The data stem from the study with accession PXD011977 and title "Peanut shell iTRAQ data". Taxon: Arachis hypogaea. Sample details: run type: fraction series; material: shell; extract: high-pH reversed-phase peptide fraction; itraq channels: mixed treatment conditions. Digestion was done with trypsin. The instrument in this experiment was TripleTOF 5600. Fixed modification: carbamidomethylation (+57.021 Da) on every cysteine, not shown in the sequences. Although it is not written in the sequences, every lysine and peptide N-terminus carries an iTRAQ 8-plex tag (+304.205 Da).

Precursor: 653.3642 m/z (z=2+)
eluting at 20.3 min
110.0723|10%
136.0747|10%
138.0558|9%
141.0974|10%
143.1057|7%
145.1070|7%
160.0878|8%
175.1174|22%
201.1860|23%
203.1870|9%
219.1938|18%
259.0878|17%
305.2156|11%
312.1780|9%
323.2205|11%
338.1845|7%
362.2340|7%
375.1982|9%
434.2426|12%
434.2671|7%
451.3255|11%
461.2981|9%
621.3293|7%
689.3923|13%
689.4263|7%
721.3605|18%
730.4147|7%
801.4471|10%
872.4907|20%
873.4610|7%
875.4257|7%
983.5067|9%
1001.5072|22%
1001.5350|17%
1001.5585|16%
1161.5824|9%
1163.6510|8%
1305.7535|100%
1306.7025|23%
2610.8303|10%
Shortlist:
* EAALLEAER	good, 90%
Modifications: only the fixed ones; Theoretical neutral mass: 1304.7243 Da; Mass error: -8.0 ppm; Share of listed intensity explained: 16%; Precursor neutral mass: 1304.714 Da
Peaks accounted for: 175.1174 [y1], 375.1982 [y3], 730.4147 [y6], 801.4471 [y7], 872.4907 [y8], 689.4263 [b4], 305.2156 [whole tag]